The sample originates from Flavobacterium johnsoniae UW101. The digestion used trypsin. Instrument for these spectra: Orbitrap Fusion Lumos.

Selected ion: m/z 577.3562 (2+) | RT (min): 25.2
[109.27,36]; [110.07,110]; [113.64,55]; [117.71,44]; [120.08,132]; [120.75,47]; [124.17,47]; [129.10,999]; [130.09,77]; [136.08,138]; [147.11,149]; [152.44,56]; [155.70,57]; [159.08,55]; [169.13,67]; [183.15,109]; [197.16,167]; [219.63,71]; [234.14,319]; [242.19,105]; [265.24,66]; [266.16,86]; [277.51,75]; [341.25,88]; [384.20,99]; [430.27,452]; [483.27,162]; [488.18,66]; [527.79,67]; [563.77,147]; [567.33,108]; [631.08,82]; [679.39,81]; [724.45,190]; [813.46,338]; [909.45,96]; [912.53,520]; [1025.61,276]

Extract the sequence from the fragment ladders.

The neutral mass is 1152.698 Da for the 2+ precursor at m/z 577.3562.

Reading from the C-terminal end, the y series starts at water plus a proton (19.018):
y1 147.11: +128.09 = K
y2 234.14: +87.03 = S
y4 430.27: +196.13 = possibly P + V
y5 567.33: +137.06 = H
y7 813.46: +246.13 = possibly F + V
y8 912.53: +99.07 = V
y9 1025.61: +113.08 = L/I
Difference between MH+ and the last y ion: 128.10 = K

b ions in order from the N-terminus, measured from a proton (1.007):
b2 242.19: +241.18 = possibly K + L/I
b3 341.25: +99.06 = V
b? 724.45: +383.20 = an unread stretch

What the steps support is KLV(246.13 Da)H(196.13 Da)SK; they leave the rest open. Leu and Ile weigh the same, so both are written L.

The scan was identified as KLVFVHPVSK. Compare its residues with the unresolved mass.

246.13 = FV (calculated 246.137)
196.13 = PV (calculated 196.121)
Total: 1152.702 Da calculated, 1152.698 Da from the precursor.

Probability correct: 0.99
Ion assignments:
ion	m/z
y1-H2O	129.10
y8	912.53
y4	430.27
y7	813.46
y2	234.14
y9	1025.61
b6	724.45
int(VFVH)	483.27
y1	147.11
immonium F	120.08
immonium H	110.07
y5	567.33
b2	242.19
int(FVH)	384.20
b3	341.25
y1-NH3	130.09